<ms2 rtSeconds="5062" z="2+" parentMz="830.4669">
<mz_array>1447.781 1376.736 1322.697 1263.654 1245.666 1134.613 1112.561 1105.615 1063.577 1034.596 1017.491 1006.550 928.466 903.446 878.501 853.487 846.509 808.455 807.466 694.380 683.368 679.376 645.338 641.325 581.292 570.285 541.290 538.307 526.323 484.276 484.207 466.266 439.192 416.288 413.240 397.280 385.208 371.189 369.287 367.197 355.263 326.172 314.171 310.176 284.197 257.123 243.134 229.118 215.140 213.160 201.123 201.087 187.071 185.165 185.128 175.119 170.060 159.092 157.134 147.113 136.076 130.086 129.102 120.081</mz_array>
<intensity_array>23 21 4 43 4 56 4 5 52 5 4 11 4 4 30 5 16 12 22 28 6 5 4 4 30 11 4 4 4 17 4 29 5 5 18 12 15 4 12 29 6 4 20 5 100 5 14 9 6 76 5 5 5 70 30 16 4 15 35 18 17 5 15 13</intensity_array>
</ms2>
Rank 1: VIAIEAGQAIIDVGYK, probability 0.99
PTMs: none
Mass error: -3.1 ppm
Explained intensity: 82%
Protein's organism: Paracoccus denitrificans
Peak annotations:
* 129.102 = y1-H2O+
* 130.086 = y1-NH3+
* 136.076 = immonium Y
* 147.113 = y1+
* 157.134 = int(IA-CO)
* 185.128 = int(IA)
* 185.165 = a2+
* 201.087 = int(EA)
* 201.123 = int(ID-CO)
* 213.160 = b2+
* 215.140 = int(IE-CO)
* 229.118 = int(ID)
* 243.134 = int(IE)
* 257.123 = int(AGQ)
* 284.197 = b3+
* 310.176 = y2+
* 314.171 = int(AIE)
* 367.197 = y3+
* 369.287 = a4+
* 371.189 = int(IEAG)
* 385.208 = int(AIEA)
* 397.280 = b4+
* 413.240 = int(AIID)
* 466.266 = y4+
* 526.323 = b5+
* 581.292 = y5+
* 694.380 = y6+
* 807.466 = y7+
* 878.501 = y8+
* 1006.550 = y9+
* 1063.577 = y10+
* 1134.613 = y11+
* 1263.654 = y12+
* 1376.736 = y13+
* 1447.781 = y14+

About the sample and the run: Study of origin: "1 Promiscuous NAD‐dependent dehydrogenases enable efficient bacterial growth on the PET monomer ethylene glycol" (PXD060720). The specimen is from Paracoccus denitrificans SD1. Conditions of this sample: material: cells. Proteins were cut into peptides with trypsin. The measurements used Orbitrap Exploris 480 as the mass spectrometer and HCD for fragmentation.